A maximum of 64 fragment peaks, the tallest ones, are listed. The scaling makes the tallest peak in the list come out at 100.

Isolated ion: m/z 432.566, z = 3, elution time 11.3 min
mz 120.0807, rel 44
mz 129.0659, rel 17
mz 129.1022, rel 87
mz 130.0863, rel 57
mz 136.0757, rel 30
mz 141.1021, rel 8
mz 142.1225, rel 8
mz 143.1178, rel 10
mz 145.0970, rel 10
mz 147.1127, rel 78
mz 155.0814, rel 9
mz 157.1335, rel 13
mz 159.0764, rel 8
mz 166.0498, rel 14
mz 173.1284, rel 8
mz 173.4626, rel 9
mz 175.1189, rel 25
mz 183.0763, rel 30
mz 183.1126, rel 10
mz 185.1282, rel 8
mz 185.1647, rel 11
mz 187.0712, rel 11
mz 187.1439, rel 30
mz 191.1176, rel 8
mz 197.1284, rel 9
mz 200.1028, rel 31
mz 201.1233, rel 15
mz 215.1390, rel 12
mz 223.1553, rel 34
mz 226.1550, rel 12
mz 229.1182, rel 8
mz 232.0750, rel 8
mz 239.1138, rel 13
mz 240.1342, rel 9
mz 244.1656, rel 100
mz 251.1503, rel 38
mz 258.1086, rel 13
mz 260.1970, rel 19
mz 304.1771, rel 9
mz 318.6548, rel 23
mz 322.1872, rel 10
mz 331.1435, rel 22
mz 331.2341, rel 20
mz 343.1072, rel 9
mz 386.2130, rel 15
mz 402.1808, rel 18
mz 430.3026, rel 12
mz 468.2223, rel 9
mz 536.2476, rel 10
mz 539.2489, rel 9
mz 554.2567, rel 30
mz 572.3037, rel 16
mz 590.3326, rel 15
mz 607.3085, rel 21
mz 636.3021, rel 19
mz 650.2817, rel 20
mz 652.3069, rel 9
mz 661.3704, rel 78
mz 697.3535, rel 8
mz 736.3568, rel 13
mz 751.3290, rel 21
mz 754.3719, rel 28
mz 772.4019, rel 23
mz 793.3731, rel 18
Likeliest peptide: HLAFNSHQTIK
Posterior probability: 99%
Chemical formula: C58H90N18O16
Share of listed intensity explained: 28%
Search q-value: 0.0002
Interpreted peaks: imm(F) (120.0807); y1-H2O (129.1022); y1-NH3 (130.0863); y1 (147.1127); a2 (223.1553); b2 (251.1503); y2 (260.1970); b3-H2O (304.1771); b3 (322.1872)

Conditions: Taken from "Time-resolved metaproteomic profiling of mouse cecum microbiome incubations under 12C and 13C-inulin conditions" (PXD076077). Protease: trypsin. Acquisition details: instrument Orbitrap Fusion, fragmentation HCD.